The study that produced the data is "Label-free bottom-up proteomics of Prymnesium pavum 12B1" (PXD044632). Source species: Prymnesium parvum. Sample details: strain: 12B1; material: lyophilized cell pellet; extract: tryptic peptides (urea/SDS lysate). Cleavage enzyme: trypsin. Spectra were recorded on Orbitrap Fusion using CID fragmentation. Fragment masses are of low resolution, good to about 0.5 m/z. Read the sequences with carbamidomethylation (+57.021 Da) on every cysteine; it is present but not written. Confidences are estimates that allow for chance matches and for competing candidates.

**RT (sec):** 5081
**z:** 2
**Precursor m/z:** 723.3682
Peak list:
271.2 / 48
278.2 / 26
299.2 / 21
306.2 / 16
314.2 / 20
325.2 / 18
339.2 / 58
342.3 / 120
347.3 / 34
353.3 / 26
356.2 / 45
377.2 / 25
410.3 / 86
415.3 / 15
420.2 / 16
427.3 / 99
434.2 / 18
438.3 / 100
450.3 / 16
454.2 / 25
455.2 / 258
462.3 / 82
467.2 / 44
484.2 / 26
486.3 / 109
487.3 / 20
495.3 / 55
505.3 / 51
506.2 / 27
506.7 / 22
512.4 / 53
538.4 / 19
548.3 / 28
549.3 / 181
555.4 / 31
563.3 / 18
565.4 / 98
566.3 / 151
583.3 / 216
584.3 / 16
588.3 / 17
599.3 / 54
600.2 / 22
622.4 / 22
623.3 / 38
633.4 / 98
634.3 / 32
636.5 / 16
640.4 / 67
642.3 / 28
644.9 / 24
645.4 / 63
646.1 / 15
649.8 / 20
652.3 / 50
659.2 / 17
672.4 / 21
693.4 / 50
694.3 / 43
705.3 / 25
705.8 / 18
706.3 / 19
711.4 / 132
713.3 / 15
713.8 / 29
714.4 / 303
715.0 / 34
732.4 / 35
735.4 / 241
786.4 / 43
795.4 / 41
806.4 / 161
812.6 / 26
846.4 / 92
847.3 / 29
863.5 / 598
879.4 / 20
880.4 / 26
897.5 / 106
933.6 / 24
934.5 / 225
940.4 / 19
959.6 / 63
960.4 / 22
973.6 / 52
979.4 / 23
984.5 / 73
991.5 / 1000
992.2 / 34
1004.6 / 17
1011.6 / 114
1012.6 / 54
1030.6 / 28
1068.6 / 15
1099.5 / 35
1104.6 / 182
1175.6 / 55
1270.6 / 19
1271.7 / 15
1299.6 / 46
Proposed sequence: GVNALGAGAWSDSLK (prob. 0.99)
PTMs: none
Precursor mass error: -6.4 ppm
Bonds covered: 12 of 14
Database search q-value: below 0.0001
Organism: Prymnesium parvum
Assigned peaks: 271.2 is b3, 314.2 is a4, 342.3 is b4, 347.3 is y3, 427.3 is a5, 438.3 is b5-NH3, 455.2 is b5, 462.3 is y4, 484.2 is a6, 495.3 is b6-NH3, 512.4 is b6, 549.3 is y5, 555.4 is a7, 565.4 is b7-H2O, 566.3 is b7-NH3, 583.3 is b7, 584.3 is b7 13C, 622.4 is b8-H2O, 623.3 is b8-NH3, 640.4 is b8, 645.4 is y13++, 693.4 is b9-H2O, 711.4 is b9, 714.4 is parent-H2O++, 735.4 is y6, 806.4 is y7, 846.4 is y8-NH3, 847.3 is y8-NH3 13C, 863.5 is y8, 880.4 is b10-NH3, 897.5 is b10, 934.5 is y9, 984.5 is b11, 991.5 is y10, 1099.5 is b12, 1104.6 is y11, 1175.6 is y12, 1299.6 is b14